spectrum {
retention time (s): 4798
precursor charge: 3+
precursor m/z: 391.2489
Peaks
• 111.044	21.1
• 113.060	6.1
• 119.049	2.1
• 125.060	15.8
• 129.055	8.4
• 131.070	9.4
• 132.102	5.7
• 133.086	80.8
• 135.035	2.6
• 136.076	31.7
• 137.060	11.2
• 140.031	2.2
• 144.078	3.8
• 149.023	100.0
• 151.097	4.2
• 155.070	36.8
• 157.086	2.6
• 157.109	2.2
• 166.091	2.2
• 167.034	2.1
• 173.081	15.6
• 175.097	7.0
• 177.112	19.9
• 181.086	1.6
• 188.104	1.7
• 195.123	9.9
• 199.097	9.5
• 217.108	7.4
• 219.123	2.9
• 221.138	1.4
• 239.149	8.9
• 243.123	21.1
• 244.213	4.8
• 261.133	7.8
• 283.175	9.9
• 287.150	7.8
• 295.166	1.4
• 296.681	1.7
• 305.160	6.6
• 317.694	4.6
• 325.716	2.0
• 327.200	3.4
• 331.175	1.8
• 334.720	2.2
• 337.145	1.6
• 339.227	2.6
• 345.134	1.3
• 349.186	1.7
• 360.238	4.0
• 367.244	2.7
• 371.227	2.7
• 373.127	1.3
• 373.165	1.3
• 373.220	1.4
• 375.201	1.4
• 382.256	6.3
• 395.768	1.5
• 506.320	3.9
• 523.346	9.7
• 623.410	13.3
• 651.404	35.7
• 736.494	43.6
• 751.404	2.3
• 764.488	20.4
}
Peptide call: RPIRQILYL
Confidence: near certain
Explained intensity: 26%
Cleavages seen: 6 of 8
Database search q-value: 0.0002
Protein: Eukaryotic translation initiation factor 3 subunit K (EIF3K, Q9UBQ5)
Location: 97-105
Protein's organism: Homo sapiens
Observed mass: 1170.725 Da
Stretches of unproven order: R1-I3
Assigned peaks: 132.102 is y1 +L; 295.166 is y2 +Y; 367.244 is b3 +RPI; 523.346 is b4 +R; 651.404 is b5 +Q; 764.488 is b6 +I; 506.320 is b4-NH3; 317.694 is b5-NH3++; 623.410 is a5; 736.494 is a6; 136.076 is imm(Y)

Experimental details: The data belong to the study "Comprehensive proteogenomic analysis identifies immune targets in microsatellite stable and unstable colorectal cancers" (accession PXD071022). Species: Homo sapiens. Conditions of this sample: material: primary tumor tissue (colon); clinical group: colorectal adenocarcinoma; extract: HLA class I peptides (W6/32 immunoprecipitation). Undigested sample; no protease applied. Recorded on Orbitrap Ascend.